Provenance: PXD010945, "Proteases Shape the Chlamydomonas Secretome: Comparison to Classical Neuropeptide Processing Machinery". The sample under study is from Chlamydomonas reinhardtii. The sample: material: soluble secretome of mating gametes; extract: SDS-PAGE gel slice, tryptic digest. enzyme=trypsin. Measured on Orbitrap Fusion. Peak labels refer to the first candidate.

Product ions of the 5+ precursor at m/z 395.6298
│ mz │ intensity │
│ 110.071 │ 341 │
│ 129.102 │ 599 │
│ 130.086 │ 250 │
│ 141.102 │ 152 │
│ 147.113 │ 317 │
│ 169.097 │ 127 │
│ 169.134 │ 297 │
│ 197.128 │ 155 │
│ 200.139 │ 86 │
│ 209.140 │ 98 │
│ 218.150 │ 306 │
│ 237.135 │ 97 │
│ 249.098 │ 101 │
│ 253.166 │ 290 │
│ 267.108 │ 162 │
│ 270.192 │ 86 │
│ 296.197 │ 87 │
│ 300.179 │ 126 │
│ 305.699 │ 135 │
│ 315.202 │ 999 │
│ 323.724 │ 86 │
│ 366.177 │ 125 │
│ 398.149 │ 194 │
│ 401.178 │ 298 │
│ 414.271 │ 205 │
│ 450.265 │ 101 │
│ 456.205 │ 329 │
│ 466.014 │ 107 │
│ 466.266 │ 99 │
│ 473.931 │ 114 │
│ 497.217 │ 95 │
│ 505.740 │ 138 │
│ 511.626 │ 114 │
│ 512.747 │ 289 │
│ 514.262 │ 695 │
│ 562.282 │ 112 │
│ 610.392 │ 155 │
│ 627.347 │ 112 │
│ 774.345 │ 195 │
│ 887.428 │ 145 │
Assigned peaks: y1 at 147.113, y2 at 218.150, y3 at 315.202, y4 at 414.271, y6 at 610.392, y6^2 at 305.699, b2 at 270.192, b4 at 514.262, b5 at 627.347, b7 at 887.428, b8^2 at 512.747, b9^2 at 562.282, y1-H2O at 129.102, y1-NH3 at 130.086, y2-H2O at 200.139, b2-NH3 at 253.166, int PA-CO at 141.102, int PA at 169.097, int PV-CO at 169.134, int PV at 197.128, int HV-CO at 209.140, int HV at 237.135, int EH-H2O at 249.098, int EH at 267.108, int PVV at 296.197, int EHV at 366.177, int MEH at 398.149, int RED at 401.178, int MEHV at 497.217, imm. H at 110.071
Peptide candidates:
1. IREDLMEHVIKPVVPAK - 99%
Modified residues: none
Precursor mass error: -0.3 ppm
Protein's organism: Chlamydomonas reinhardtii
Precursor neutral mass: 1973.113 Da
Order taken from the database: I1-R2, E3-D4, M6-E7, I10-K11, P12-V13